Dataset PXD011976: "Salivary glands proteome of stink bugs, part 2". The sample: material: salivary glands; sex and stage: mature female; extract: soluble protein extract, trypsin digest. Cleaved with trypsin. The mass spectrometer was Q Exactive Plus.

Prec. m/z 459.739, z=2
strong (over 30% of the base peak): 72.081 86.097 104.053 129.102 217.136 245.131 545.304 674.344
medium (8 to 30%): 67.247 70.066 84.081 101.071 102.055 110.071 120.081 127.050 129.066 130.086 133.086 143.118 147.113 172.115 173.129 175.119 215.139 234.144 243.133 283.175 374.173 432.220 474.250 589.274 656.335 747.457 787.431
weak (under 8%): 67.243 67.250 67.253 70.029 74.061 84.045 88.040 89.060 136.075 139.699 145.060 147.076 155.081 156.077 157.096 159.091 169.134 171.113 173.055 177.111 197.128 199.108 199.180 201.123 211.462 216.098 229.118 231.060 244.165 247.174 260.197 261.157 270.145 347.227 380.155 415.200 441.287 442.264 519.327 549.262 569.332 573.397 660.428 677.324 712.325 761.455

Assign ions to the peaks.
y1 +K 147.11
y2 +N 261.16
y4 +GN 432.22
y5 +L 545.30
y6 +E 674.34
y7 +L 787.43
b2 +ML 245.13
b3 +E 374.17
y1-H2O 129.10
y1-NH3 130.09
y6-H2O 656.34
a2 217.14
LG-CO internal 143.12
LG internal 171.11
LE-CO internal 215.14
LE internal 243.13
imm. E-H2O 84.05
imm. K-NH3 84.08
imm. L/I 86.10
imm. E 102.06
imm. M 104.05

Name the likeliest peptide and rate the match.
MLELGNNK [0.99]

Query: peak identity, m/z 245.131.
Ion: b2. m/z: 245.131. Corresponds to the first 2 residues (ML), charge 1+.

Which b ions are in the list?
b2 and b3.

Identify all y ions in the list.
y1, y2, y4, y5, y6 and y7.